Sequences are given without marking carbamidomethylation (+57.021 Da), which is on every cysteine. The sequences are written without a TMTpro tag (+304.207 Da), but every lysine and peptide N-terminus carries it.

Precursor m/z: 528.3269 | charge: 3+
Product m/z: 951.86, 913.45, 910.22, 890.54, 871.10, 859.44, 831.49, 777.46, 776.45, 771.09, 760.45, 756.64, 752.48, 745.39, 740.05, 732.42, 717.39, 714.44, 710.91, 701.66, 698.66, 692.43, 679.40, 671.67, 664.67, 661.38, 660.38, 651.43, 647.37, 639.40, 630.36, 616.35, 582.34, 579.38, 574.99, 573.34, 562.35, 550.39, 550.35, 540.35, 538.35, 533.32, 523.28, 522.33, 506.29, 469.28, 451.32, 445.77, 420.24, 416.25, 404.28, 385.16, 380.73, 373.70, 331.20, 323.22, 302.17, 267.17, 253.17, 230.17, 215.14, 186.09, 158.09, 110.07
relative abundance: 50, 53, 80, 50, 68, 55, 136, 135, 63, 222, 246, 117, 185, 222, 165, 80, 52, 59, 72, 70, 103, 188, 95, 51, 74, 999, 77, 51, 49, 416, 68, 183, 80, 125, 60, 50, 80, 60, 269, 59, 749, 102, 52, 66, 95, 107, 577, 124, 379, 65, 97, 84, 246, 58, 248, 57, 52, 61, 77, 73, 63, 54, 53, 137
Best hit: N[+0.9840]LQVALTSK (99%)
Molecular formula: C58[13C]14H125N13[15N]4O21
Mass error: +0.1 ppm
Cleavages seen: 8 of 8
Assigned peaks: 451.32 -> y1 | 538.35 -> y2 | 639.40 -> y3 | 752.48 -> y4 | 420.24 -> b1 | 533.32 -> b2 | 661.38 -> b3 | 760.45 -> b4 | 831.49 -> b5 | 522.33 -> precursor-18^3 | 215.14 -> internal-LT

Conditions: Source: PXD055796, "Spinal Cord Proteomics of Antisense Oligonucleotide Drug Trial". The sample originates from Homo sapiens. Sample conditions: run type: fraction series; material: spinal cord tissue; extract: high-pH reversed-phase peptide fraction; fraction: 06. Cleavage enzyme: trypsin. Acquisition: HCD on Orbitrap Astral.